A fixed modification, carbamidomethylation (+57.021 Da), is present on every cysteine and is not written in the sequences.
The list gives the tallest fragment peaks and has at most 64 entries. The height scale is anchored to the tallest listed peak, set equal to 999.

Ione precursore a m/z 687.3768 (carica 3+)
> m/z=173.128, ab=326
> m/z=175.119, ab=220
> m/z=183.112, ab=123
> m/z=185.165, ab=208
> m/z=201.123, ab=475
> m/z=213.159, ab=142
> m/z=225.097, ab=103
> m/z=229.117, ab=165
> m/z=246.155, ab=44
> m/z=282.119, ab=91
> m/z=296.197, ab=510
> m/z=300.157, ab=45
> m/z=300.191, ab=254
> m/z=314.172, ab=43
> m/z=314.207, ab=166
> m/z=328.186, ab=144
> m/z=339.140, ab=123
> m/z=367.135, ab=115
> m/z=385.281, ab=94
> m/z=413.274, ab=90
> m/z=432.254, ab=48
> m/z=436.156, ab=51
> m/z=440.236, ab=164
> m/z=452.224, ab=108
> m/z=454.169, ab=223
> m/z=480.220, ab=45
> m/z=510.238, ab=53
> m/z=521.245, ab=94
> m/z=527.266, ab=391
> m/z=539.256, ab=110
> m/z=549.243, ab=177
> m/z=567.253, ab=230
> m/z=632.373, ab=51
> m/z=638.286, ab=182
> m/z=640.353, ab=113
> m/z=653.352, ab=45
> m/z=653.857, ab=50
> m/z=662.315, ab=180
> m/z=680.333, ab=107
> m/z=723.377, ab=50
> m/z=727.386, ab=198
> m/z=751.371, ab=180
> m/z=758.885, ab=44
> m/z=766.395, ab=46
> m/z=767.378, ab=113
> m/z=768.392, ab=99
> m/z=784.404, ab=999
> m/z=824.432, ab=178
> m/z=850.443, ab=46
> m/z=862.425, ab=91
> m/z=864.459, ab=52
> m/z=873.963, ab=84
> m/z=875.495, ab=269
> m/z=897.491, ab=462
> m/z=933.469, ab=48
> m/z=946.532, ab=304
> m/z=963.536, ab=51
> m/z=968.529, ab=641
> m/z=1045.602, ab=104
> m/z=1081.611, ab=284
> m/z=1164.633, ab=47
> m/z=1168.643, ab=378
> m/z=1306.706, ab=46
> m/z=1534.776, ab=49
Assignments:
mz,ion
175.119,y1 +R
246.155,y2 +A
440.236,y4 +GH
527.266,y5 +S
640.353,y6 +I
727.386,y7 +S
784.404,y8 +G
897.491,y9 +I
968.529,y10 +A
1081.611,y11 +L
1168.643,y12 +S
653.352,y13++ +H
1534.776,y16 +GGD
824.432,y17++ +L
873.963,y18++ +V
201.123,b2 +IS
314.207,b3 +L
413.274,b4 +V
510.238,y5-NH3
766.395,y8-H2O
767.378,y8-NH3
758.885,y16-H2O++
183.112,b2-H2O
296.197,b3-H2O
173.128,a2
385.281,a4
185.165,internal-LV-CO
213.159,internal-LV
225.097,internal-HS
282.119,internal-SGH
300.191,internal-SLV
367.135,internal-GGDH
653.857,y13++ 13C
Candidate: ISLVLGGDHSLAIGSISGHAR
How sure: very high
PTMs: none
Share of listed intensity explained: 67%
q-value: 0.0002
Observed mass: 2059.109 Da
Looks chimeric with: LDVVAGSVTVLSGR/2 at m/z 686.89, with b2 229.117, b3 328.186, y4 432.254, y6 632.373, y9 875.495, y10 946.532, y11 1045.602

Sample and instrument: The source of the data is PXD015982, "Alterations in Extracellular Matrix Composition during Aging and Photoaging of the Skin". In terms of species, the sample is from Homo sapiens. Cryo-milled skin was extracted step-wise into a cellular fraction (NaCl/CHAPS), a soluble ECM fraction (chaotrope) and an insoluble ECM fraction (CNBr digest). Each fraction was digested by FASP with trypsin and analysed by nanoLC C18 120-min gradient on an LTQ Orbitrap Velos with top-20 CID. The sample: material: skin, forearm (sun-exposed). Digestion protease: trypsin. Note that the instrument was LTQ Orbitrap Velos.